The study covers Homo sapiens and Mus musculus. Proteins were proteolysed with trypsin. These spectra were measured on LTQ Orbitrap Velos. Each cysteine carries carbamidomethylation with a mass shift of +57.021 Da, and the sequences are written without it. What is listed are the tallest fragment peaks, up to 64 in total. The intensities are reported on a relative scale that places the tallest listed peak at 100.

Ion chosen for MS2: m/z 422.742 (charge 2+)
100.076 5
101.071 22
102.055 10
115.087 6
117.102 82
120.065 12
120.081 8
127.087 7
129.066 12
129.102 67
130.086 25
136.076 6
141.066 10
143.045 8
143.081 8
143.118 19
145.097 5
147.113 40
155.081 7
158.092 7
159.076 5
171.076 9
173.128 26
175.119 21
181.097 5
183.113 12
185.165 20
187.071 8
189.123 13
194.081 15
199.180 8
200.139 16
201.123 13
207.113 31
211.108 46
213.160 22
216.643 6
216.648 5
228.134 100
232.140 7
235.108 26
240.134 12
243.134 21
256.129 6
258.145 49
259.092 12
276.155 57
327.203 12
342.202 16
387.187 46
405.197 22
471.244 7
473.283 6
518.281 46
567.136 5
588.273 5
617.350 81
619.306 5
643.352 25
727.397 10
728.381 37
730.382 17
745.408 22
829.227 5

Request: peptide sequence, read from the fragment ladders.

The precursor ion at m/z 422.742 carries charge 2+, so its neutral mass is 843.469 Da.

The y-ion series, read from the C-terminus, with a start of 19.018 (water plus a proton):
y1 147.113: +128.095 = K
y2 276.155: +129.042 = E
y3 405.197: +129.042 = E
y4 518.281: +113.084 = L/I
y5 617.350: +99.069 = V
y6 745.408: +128.058 = Q
Gap from the last y ion to MH+: 99.07 = V

b ions: N-terminus first, starting mass one proton (1.007):
b2 228.134: +227.127 = a gap that may be A + R, or L/I + N, or Q + V (this step gives no order)
b3 327.203: +99.069 = V

Record: peptide VQVLEEK, matched; mass 843.470 Da, calculated. Telling L from I takes more than these masses.

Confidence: 99%
Identified fragments:
- imm. Q, 101.071
- imm. E, 102.055
- y1-H2O, 129.102
- y1-NH3, 130.086
- y1, 147.113
- internal VL-CO, 185.165
- a2, 200.139
- b2-NH3, 211.108
- internal VL, 213.160
- b2, 228.134
- internal LE, 243.134
- y2-H2O, 258.145
- internal EE, 259.092
- y2, 276.155
- b3, 327.203
- internal VLE, 342.202
- y3-H2O, 387.187
- y3, 405.197
- internal VLEE, 471.244
- y4, 518.281
- y5, 617.350
- y6-H2O, 727.397
- y6-NH3, 728.381
- y6, 745.408